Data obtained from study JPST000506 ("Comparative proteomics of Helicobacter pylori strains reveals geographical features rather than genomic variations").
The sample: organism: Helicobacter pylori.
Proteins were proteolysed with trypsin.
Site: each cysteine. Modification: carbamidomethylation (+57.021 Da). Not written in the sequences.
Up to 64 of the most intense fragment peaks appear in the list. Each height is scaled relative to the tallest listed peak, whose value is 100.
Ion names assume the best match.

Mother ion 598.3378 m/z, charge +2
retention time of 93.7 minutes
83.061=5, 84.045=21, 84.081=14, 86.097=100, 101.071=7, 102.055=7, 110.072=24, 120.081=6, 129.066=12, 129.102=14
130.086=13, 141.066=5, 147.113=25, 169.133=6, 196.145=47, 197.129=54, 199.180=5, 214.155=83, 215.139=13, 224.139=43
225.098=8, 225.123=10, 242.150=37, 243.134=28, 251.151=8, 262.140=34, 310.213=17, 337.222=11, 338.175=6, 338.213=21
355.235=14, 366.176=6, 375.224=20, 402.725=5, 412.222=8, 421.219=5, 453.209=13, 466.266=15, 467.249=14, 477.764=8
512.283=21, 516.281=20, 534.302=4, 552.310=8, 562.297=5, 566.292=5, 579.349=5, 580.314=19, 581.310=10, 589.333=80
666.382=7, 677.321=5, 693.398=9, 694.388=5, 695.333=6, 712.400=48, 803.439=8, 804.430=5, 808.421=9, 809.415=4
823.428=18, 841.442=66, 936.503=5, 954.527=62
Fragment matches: y1 +K (147.113); y2 +D (262.140); y3 +L (375.224); y4 +H (512.283); y6 +IS (712.400); y7 +E (841.442); y8 +I (954.527); y8(2+) (477.764); b2 +QL (242.150); b3 +I (355.235); y1-18 (129.102); y1-17 (130.086); y5-18 (581.310); y6-18 (694.388); y7-18 (823.428); y7-18(2+) (412.222); b2-18 (224.139); b2-17 (225.123); b3-18 (337.222); b4-18 (466.266); b4-17 (467.249); b5-18 (579.349); b6-18 (666.382); b7-18 (803.439); b7-17 (804.430); b9-18(2+) (516.281); a1 (101.071); a2 (214.155); prec-18(2+) (589.333); internal-IE-28 (215.139); internal-SH (225.098); internal-IE (243.134); internal-HL (251.151); internal-HLD (366.176); internal-SHLD (453.209); imm. E-18 (84.045); imm. K-17 (84.081); imm. L/I (86.097); imm. E (102.055); imm. H (110.072)
Assignment: QLIEISHLDK
Probability correct: 99%
Mods: none
Elemental formula: C53H90N14O17
Calculated mass: 1194.6608 Da
Error: +0.2 ppm
Neutral mass: 1194.661 Da
Order taken from the database: Q1-L2, I5-S6